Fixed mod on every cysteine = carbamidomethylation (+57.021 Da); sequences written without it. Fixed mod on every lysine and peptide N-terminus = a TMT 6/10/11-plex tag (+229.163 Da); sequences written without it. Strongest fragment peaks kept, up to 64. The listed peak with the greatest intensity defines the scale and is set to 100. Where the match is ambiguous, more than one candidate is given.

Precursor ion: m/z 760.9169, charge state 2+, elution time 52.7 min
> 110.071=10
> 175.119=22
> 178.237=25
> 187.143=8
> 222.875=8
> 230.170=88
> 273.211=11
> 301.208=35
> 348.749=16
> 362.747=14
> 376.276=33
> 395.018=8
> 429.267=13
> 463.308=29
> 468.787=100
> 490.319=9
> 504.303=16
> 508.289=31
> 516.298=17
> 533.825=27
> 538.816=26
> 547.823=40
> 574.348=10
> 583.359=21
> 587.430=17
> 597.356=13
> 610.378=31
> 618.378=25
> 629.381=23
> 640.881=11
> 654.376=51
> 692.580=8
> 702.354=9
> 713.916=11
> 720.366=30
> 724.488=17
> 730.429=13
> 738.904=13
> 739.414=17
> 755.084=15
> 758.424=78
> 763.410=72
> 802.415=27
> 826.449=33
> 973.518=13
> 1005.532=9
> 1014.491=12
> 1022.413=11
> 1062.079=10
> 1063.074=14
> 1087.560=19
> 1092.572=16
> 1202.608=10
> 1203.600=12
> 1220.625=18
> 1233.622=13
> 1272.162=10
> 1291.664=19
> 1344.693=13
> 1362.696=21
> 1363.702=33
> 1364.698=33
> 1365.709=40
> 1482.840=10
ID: AQSLEPYGTGLR - almost certain, 99%
PTMs: only the fixed ones
Elemental formula: C64[13C]4H110N17[15N]O21
Error: -0.3 ppm
Matched intensity: 31%
Cleavages seen: 7 of 11
Labelled peaks: y1 +R at 175.119 | y7 at 763.410 | y9 +LE at 1005.532 | y10 +S at 1092.572 | y11 +Q at 1220.625 | b1 +A at 301.208 | b2 +Q at 429.267 | b3 +S at 516.298 | b4 +L at 629.381 | b5 +E at 758.424 | b10 at 1233.622 | y11-H2O at 1202.608 | y11-NH3 at 1203.600 | a1 at 273.211 | a5 at 730.429 | whole tag at 230.170

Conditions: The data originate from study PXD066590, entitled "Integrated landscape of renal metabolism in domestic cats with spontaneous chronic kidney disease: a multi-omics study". The sample material stems from Felis catus. Sample conditions: material: kidney medulla. Digestion enzyme: trypsin. Measured on Orbitrap Fusion Lumos.